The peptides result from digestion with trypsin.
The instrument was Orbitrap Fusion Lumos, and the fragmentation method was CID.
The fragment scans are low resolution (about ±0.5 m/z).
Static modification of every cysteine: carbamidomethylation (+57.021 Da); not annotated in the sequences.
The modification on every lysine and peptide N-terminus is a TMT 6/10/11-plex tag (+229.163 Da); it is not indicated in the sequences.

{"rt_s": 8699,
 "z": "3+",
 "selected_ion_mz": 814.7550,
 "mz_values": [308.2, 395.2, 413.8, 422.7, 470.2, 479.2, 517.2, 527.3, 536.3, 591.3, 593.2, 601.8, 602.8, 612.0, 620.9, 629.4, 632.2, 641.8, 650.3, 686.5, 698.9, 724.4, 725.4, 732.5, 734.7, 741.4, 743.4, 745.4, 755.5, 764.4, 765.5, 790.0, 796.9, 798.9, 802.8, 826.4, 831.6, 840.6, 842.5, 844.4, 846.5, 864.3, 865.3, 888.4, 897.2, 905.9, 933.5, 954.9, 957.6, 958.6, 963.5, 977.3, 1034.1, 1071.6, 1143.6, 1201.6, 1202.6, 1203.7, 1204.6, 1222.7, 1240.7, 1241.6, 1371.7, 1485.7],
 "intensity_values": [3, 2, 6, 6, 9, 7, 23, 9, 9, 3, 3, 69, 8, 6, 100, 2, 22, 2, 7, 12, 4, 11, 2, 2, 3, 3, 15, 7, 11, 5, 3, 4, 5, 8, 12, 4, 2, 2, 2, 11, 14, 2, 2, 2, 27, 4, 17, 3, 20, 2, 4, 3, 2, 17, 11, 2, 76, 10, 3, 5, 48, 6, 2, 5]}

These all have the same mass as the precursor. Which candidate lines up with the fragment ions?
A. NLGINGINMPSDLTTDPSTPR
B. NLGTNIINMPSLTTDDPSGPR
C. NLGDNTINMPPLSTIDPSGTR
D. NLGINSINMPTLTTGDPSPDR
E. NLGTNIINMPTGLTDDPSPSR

Selected: C, NLGDNTINMPPLSTIDPSGTR.

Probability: 0.99
Fragment assignments: 620.9 (y12^2+); 1202.6 (b9); 601.8 (b9^2+); 1240.7 (y12); 897.2 (b15-H2O^2+); 517.2 (y5); 632.2 (y6); 957.6 (b7); 933.5 (y9); 1071.6 (b8); 743.4 (b5 or y14^2+); 846.5 (y8); 686.5 (y13^2+); 755.5 (b12^2+); 1143.6 (y11); 844.4 (b6); 1203.7 (b9 M+1); 536.3 (b8^2+); 798.9 (b13^2+); 650.3 (b10^2+); 745.4 (y7); 1241.6 (y12 M+1); 612.0 (y12-H2O^2+); 1485.7 (y14); 1222.7 (y12-H2O); 826.4 (b6-H2O); 963.5 (b16^2+); 790.0 (b13-H2O^2+); 698.9 (b11^2+); 905.9 (b15^2+); 840.6 (b14-H2O^2+); 958.6 (b7 M+1); 629.4 (b4); 1371.7 (y13)